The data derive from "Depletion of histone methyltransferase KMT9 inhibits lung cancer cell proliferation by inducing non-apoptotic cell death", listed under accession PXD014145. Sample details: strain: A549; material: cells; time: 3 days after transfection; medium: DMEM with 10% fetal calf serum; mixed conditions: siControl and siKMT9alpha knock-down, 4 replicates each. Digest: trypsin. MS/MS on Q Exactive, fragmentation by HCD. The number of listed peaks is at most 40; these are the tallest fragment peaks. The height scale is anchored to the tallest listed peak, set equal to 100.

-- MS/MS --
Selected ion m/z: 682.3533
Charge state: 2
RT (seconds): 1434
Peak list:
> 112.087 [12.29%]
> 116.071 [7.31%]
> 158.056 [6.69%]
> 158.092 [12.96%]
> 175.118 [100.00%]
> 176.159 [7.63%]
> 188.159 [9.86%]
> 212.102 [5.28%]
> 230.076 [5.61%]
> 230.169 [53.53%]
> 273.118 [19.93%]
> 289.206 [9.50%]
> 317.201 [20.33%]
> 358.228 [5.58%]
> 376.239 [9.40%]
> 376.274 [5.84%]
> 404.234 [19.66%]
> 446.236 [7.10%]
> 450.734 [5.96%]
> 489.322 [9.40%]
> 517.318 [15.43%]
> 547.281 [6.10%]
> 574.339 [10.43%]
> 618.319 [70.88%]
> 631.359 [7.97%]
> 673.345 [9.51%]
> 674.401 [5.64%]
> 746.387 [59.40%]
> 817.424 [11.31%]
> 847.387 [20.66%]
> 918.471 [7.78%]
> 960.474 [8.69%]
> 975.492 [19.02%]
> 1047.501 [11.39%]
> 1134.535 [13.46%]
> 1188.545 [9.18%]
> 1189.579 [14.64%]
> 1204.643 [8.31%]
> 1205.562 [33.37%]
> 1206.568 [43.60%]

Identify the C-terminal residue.
Arginine, i.e. R.

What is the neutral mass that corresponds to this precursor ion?
1362.692 Da, which is the difference m/z − 1.00728 multiplied by 2.

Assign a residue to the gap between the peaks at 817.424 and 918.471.
Gap: 101.047 | Match: threonine (T) | Residue mass: 101.048

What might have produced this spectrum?
(tmt)-SSLGGDATGVDR
Probability correct: 99%

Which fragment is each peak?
[(175.118, "y1"), (618.319, "y6"), (746.387, "b6"), (230.169, "intact tag"), (847.387, "y9"), (317.201, "b1"), (273.118, "y2-NH3"), (404.234, "b2"), (975.492, "b9"), (517.318, "b3"), (1189.579, "b11"), (158.092, "y1-NH3"), (112.087, "imm. R-NH3"), (1047.501, "y11"), (817.424, "b7"), (574.339, "b4"), (673.345, "prec-H2O 2+"), (289.206, "a1"), (489.322, "a3"), (376.239, "a2"), (960.474, "y10"), (631.359, "b5"), (918.471, "b8"), (446.236, "y4"), (547.281, "y5"), (230.076, "internal GGD")]